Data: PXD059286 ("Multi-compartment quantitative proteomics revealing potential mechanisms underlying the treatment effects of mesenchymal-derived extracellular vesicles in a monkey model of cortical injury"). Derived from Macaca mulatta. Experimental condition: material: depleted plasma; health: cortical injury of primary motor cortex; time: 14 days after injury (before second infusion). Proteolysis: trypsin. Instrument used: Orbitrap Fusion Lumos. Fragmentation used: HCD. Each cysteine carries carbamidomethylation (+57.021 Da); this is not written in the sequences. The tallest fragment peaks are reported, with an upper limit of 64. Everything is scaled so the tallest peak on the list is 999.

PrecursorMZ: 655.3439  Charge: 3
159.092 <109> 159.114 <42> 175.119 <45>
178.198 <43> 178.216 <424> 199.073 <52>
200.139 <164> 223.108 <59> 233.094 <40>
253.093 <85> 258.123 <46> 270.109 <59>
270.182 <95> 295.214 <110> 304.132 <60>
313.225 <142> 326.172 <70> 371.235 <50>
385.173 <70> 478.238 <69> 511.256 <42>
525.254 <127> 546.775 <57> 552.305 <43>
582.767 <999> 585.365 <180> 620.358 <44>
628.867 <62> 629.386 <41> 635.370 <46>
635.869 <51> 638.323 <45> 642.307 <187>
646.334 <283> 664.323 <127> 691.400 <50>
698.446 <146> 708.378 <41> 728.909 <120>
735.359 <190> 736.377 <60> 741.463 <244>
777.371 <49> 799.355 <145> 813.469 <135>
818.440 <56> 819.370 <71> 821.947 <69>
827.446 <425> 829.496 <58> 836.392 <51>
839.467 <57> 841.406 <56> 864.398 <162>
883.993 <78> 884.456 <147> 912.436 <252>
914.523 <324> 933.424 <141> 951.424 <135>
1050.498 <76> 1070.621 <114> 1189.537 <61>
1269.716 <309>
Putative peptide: RYSAWAESVTDLPEVIK (99%)
Chemical formula: C89H138N22O28
Calculated monoisotopic mass: 1963.0051 Da
Precursor error: +2.4 ppm
Bond coverage: 9 of 16
Annotation: 159.092 is imm W | 326.172 is DLP internal | 478.238 is b4 | 585.365 is y5 | 664.323 is b5 | 698.446 is y6 | 735.359 is b6 | 813.469 is y7 | 864.398 is b7 | 914.523 is y8 | 933.424 is b8-18 | 951.424 is b8 | 1050.498 is b9